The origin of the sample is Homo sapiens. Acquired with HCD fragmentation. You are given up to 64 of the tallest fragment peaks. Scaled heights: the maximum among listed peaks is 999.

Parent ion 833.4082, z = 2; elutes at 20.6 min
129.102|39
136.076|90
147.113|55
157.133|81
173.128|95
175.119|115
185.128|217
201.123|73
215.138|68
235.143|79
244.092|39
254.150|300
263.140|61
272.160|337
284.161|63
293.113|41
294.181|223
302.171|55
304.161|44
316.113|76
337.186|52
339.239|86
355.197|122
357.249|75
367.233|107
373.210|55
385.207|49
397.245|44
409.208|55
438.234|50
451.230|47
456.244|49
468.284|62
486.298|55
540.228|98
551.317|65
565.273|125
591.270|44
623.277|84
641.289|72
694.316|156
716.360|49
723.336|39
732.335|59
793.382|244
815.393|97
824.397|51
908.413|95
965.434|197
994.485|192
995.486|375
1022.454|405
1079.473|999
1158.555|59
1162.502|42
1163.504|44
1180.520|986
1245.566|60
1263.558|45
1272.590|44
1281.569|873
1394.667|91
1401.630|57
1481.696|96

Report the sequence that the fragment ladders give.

A neutral mass of 1664.802 Da follows from the precursor at m/z 833.4082 with charge 2+.

Stepping through the y ions from the C-terminus, beginning from water plus a proton (19.018):
y1 175.119: +156.101 = R
y2 304.161: +129.042 = E
y3 451.230: +147.069 = F
y4 565.273: +114.043 = N
y5 694.316: +129.043 = E
y6 793.382: +99.066 = V
y7 908.413: +115.031 = D
y8 965.434: +57.021 = G
y9 1022.454: +57.020 = G
y10 1079.473: +57.019 = G
y11 1180.520: +101.047 = T
y12 1281.569: +101.049 = T
y13 1394.667: +113.098 = L/I
y14 1481.696: +87.029 = S
The gap from the last y ion to the whole peptide (MH+) is 184.11, which corresponds to a gap consistent with A + L/I

We read the b series from the N-terminus, starting from a proton (1.007):
b2 185.128: +184.121 = a gap consistent with A + L/I
b3 272.160: +87.032 = S
b5 486.298: +214.138 = a gap consistent with L/I + T

Putting the steps together: <gap 184.121>SLTTGGGDVENFER. This is not a full sequence. L is written for L/I.

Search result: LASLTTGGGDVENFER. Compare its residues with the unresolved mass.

Gap 184.121 -> LA (184.121)
Its calculated mass is 1664.801 Da, and the precursor gives 1664.802.

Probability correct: 99%
Matched peaks: 175.119 -> y1; 304.161 -> y2; 451.230 -> y3; 565.273 -> y4; 694.316 -> y5; 793.382 -> y6; 908.413 -> y7; 965.434 -> y8; 1022.454 -> y9; 1079.473 -> y10; 1180.520 -> y11; 1281.569 -> y12; 641.289 -> y12^2; 1394.667 -> y13; 1481.696 -> y14; 185.128 -> b2; 272.160 -> b3; 486.298 -> b5; 1162.502 -> y11-18; 1163.504 -> y11-17; 1263.558 -> y12-18; 732.335 -> y14-18^2; 254.150 -> b3-18; 367.233 -> b4-18; 468.284 -> b5-18; 157.133 -> a2; 824.397 -> parent-18^2; 173.128 -> int(SL-28); 201.123 -> int(SL); 215.138 -> int(LT); 244.092 -> int(EN); 284.161 -> int(SLT-18); 302.171 -> int(SLT); 373.210 -> int(ASLT)